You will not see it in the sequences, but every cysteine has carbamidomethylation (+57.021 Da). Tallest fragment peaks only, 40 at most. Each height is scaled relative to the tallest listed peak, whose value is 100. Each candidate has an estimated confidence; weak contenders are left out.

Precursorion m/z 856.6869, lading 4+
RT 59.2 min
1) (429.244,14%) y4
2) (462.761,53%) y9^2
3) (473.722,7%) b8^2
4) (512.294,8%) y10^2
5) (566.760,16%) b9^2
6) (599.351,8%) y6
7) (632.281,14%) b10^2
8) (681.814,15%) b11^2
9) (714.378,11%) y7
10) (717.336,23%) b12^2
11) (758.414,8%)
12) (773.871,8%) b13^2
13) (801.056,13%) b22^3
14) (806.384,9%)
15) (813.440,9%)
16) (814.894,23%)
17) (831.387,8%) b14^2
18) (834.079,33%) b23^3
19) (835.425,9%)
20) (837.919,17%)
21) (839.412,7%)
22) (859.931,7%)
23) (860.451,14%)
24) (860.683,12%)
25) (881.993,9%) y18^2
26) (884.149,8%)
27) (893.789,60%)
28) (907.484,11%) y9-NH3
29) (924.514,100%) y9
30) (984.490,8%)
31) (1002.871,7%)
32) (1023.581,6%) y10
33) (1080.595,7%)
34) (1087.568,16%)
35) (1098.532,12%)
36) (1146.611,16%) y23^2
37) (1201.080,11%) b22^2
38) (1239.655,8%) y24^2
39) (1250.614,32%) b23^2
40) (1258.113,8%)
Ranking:
  HSDNELLHWMVALDGKPLASGEVPLDVAPQGK (very likely)
Formula: C152H239N41O47S
Calculated mass: 3422.7293 Da
Share of listed intensity explained: 64%
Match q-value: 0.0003
Protein match: Beta-galactosidase (lacZ, P00722)
Residues: 647-678

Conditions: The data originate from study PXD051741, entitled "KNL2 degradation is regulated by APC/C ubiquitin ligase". Species of origin: Arabidopsis thaliana. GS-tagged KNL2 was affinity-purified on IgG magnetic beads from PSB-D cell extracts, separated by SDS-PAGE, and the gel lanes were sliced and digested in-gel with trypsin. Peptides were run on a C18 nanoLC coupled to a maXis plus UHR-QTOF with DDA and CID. The protease used was trypsin. The measurements were made on maXis.